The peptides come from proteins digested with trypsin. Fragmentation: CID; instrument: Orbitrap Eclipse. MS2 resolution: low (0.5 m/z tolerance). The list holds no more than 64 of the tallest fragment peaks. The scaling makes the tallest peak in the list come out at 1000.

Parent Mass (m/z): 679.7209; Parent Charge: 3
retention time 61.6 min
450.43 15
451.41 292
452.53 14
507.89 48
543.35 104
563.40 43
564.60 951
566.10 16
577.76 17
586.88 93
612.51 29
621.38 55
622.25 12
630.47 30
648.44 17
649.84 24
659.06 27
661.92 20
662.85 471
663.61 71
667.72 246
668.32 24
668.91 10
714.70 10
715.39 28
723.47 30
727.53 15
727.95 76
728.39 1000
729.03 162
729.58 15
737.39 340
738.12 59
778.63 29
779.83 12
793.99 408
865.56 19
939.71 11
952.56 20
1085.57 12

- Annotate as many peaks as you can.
  - 451.41: y1
- 564.60: y2
- 778.63: y4
- 952.56: y6
- 507.89: b6(2+)
- 1085.57: b7
- 586.88: b8(2+)
- 630.47: b9(2+)
- 737.39: b11(2+)
- 793.99: b12(2+)
- 667.72: y10-H2O(2+)
- 621.38: b9-H2O(2+)
- 728.39: b11-H2O(2+)
- 543.35: b7(2+) or a2
- 452.53: y1 M+1

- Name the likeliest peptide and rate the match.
  [+304.2071]-HEDTNLASSTIIK[+304.2071]
Confidence in the match: almost certain